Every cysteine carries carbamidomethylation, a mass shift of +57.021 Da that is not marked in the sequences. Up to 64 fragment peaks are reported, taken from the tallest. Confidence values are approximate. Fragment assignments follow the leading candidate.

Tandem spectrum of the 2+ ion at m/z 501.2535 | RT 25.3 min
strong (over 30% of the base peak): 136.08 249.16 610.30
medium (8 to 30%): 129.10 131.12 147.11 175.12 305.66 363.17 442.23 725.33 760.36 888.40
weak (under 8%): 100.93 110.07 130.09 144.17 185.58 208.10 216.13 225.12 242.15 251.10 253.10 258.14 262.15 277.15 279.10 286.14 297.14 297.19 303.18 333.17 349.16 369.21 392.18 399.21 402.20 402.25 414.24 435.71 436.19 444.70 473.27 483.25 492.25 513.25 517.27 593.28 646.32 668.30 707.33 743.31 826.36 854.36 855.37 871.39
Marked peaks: 175.12 y1 +R, 303.18 y2 +Q, 402.25 y3 +V, 517.27 y4 +D, 646.32 y5 +E, 760.36 y6 +N, 242.15 b2 +LQ, 871.39 y7-NH3, 435.71 y7-H2O++, 436.19 y7-NH3++, 225.12 b2-NH3, 492.25 p-H2O++
Putative IDs:
1) LQNEDVQR | 99%
Mods: none | Formula: C40H68N14O16 | Theoretical neutral mass: 1000.4938 Da | Precursor error: -1.3 ppm | Explained intensity: 16% | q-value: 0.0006 | From protein: Plakophilin-2 (Pkp2, Q9CQ73) | Organism: Mus musculus | Residues whose order the peaks leave open: L1-Q2
Another precursor seems to contribute: IYDPNHSR [z=2] - 262.15 y2, 277.15 b2, 392.18 b3, 399.21 y3, 513.25 y4, 610.30 y5, 725.33 y6, 888.40 y7

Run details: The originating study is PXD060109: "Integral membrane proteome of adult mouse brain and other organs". Sampled organism(s): Mus musculus. Proteins were subjected to digestion with trypsin.